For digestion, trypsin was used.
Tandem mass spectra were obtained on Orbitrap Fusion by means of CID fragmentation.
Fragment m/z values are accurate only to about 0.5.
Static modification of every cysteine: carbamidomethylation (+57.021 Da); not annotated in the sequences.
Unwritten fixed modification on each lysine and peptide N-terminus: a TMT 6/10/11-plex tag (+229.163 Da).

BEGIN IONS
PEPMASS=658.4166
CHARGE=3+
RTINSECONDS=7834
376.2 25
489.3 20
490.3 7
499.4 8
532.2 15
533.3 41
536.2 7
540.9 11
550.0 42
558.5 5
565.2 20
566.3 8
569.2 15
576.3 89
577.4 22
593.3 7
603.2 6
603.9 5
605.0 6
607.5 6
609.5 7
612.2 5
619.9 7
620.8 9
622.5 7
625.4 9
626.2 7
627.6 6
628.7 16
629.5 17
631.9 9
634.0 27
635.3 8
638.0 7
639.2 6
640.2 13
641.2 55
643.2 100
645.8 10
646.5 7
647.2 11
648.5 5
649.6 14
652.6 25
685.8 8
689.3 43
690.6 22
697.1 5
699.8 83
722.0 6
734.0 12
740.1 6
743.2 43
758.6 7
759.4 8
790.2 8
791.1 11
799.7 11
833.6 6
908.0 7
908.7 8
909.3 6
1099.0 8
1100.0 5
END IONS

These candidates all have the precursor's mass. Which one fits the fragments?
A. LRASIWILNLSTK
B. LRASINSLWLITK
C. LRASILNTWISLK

Candidate C: LRASILNTWISLK. Number of matched b and y ions: 5 for A, 3 for B and 11 for C.

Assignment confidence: very likely, 95%
Fragment matches:
- 376.2: y1
- 489.3: y2
- 576.3: y3
- 689.3: y4
- 550.0: b8(2+)
- 643.2: b9(2+)
- 699.8: b10(2+)
- 743.2: b11(2+)
- 799.7: b12(2+)
- 540.9: b8-18(2+)
- 634.0: b9-18(2+)
- 690.6: b10-18(2+)
- 734.0: b11-18(2+)
- 499.4: b2 or b7(2+)
- 652.6: parent-18(3+)
- 490.3: y2 isotope
- 577.4: y3 isotope